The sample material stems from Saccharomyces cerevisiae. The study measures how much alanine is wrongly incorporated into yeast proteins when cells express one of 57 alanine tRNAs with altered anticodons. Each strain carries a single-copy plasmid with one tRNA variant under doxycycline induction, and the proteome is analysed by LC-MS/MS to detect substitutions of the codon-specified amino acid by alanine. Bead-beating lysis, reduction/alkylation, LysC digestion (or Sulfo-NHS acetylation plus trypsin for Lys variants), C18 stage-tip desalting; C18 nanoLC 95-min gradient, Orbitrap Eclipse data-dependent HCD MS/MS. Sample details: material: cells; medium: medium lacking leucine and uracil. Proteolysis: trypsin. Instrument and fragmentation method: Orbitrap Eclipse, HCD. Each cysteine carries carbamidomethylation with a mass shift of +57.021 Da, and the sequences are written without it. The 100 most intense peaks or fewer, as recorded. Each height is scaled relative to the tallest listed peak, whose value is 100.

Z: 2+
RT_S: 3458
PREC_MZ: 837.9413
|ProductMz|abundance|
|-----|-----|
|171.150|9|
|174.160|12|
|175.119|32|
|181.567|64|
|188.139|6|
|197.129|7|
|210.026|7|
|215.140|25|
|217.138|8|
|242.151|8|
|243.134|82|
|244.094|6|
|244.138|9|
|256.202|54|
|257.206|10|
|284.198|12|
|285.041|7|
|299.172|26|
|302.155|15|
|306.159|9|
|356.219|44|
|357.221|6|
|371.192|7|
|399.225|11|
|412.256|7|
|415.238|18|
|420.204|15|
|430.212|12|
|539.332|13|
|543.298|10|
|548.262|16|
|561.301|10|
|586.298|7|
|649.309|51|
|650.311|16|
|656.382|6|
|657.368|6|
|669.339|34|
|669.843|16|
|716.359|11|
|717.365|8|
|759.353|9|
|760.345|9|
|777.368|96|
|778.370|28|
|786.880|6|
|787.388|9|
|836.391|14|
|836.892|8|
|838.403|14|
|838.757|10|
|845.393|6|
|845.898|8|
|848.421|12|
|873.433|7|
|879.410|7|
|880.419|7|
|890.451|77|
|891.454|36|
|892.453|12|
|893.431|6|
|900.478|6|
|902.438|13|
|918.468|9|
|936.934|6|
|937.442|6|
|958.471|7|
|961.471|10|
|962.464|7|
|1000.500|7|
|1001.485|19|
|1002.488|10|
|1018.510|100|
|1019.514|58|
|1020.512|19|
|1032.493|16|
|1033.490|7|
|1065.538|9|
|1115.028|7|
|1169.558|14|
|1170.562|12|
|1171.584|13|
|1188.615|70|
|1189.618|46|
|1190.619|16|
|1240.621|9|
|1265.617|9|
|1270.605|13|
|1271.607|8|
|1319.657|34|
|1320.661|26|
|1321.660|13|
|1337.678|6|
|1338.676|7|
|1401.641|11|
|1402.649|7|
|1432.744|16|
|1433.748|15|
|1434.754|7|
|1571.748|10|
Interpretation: LELMK[Acetyl]QIQTQNMR
Certainty: 99%
Could also be: none close
Bond coverage: 11 of 12; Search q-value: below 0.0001; From protein: Dolichyl-diphosphooligosaccharide--protein glycosyltransferase subunit 1 (OST1, P41543); Position in protein: 271-283; Taxon: Saccharomyces cerevisiae; Order not shown by the fragments: L1-E2
Assignments:
m/z 175.12: y1
m/z 215.14: a2
m/z 242.15: internal QI
m/z 243.13: b2
m/z 244.14: b2 13C
m/z 299.17: internal K[Acetyl]Q
m/z 302.16: internal MK[Acetyl]
m/z 306.16: y2
m/z 356.22: b3
m/z 357.22: b3 13C
m/z 412.26: internal K[Acetyl]QI
m/z 415.24: internal LMK[Acetyl]
m/z 420.20: y3
m/z 430.21: internal MK[Acetyl]Q
m/z 543.30: internal LMK[Acetyl]Q
m/z 548.26: y4
m/z 586.30: y9-NH3^2+
m/z 649.31: y5
m/z 650.31: y5 13C
m/z 657.37: b5
m/z 759.35: y6-H2O
m/z 760.35: y6-NH3
m/z 777.37: y6
m/z 778.37: y6 13C
m/z 873.43: y7-NH3
m/z 890.45: y7
m/z 891.45: y7 13C
m/z 892.45: y7 13C2
m/z 1000.50: y8-H2O
m/z 1001.49: y8-NH3
m/z 1002.49: y8-NH3 13C
m/z 1018.51: y8
m/z 1019.51: y8 13C
m/z 1020.51: y8 13C2
m/z 1171.58: y9-NH3
m/z 1188.62: y9
m/z 1189.62: y9 13C
m/z 1190.62: y9 13C2
m/z 1319.66: y10
m/z 1320.66: y10 13C
m/z 1321.66: y10 13C2
m/z 1432.74: y11
m/z 1433.75: y11 13C
m/z 1434.75: y11 13C2